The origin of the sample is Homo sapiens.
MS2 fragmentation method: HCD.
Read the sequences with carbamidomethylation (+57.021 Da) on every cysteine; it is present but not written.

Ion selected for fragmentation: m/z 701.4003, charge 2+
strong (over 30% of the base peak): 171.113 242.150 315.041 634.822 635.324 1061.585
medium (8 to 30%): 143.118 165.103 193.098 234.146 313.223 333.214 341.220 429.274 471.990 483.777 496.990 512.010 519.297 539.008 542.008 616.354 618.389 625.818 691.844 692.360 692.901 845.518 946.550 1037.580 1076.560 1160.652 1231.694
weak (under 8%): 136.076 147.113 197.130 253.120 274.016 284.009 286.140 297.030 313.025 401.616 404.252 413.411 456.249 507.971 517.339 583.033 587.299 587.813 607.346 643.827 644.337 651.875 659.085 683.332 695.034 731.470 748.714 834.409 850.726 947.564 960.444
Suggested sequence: VAAVDTNLTLAVSK
Posterior probability: 99%
Other contenders: none
Calculated mass: 1400.7875 Da
Explained intensity: 45%
Neutral mass: 1400.786 Da
Interpreted peaks:
143.118: a2
147.113: y1
171.113: b2
234.146: y2
242.150: b3
286.140: internal AVD
313.223: a4
333.214: y3
341.220: b4
404.252: y4
456.249: b5
517.339: y5
607.346: y12-H2O++
616.354: y12++
618.389: y6
651.875: y13++
692.901: parent-NH3++
731.470: y7
845.518: y8
946.550: y9
1061.585: y10
1160.652: y11
1231.694: y12